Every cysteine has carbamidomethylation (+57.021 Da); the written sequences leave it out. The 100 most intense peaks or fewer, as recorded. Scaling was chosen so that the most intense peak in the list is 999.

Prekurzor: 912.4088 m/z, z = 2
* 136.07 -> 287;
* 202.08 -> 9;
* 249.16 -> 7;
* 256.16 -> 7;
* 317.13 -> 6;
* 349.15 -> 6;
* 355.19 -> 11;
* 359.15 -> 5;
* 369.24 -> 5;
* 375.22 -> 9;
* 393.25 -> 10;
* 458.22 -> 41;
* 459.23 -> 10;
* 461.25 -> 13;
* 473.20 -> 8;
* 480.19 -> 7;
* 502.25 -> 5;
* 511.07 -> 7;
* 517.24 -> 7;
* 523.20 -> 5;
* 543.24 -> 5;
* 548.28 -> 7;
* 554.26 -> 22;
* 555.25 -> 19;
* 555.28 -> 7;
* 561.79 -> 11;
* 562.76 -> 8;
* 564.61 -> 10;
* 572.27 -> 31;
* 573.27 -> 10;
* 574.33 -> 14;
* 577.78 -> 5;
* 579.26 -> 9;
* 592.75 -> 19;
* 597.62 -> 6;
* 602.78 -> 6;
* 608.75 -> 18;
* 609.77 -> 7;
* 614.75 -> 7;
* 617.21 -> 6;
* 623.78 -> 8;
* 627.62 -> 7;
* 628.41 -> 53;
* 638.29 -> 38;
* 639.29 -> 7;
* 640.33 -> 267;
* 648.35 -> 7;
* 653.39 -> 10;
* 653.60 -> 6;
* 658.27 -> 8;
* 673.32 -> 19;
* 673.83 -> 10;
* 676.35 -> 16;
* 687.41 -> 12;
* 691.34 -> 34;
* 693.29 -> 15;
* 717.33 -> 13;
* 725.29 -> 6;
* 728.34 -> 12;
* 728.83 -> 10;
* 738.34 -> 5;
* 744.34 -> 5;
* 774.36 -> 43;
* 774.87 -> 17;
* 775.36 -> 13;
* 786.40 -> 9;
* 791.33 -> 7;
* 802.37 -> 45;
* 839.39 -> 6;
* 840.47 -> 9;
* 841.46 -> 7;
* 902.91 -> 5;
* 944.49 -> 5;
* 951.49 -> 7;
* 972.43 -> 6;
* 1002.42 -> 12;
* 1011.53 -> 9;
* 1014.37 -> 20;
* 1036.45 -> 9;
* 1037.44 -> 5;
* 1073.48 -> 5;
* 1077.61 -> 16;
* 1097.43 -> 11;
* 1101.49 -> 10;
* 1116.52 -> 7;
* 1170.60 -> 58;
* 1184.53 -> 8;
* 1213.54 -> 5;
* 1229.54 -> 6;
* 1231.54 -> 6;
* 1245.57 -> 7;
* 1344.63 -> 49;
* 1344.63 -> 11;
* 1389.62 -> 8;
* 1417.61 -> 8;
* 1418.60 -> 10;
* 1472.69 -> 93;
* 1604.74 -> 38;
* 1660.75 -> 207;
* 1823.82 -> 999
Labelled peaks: y4 (502.25), y9 (1116.52), y10 +E (1245.57), y11 +V (1344.63), y12 +Q (1472.69), y13^2 +M (802.37), y14 +G (1660.75), b4 (480.19), b5 +V (579.26), y3-H2O (355.19), y12-NH3^2 (728.34), precursor (1823.82)
Best candidate: YGMQVEAEREEEEPK
Probability correct: 90%
Mods: none
Molecular formula: C76H118N20O30S
Error: -0.7 ppm
Bonds covered: 7 of 14
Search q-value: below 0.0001
Protein: Predicted redox protein, regulator of disulfide bond formation (CSP5_1395, A0A1N5VKS8)
Location: 70-84
Protein's organism: Cuniculiplasma divulgatum
Measured neutral mass: 1822.803 Da
Stretches of unproven order: A7-E11, E12-K15

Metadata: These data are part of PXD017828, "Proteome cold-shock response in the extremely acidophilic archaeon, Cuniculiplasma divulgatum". Sample origin: Cuniculiplasma divulgatum. Sample conditions: strain: S5 (JCM 30642T); material: cells; medium: modified DSMZ medium 88. Peptides were produced with trypsin as the protease.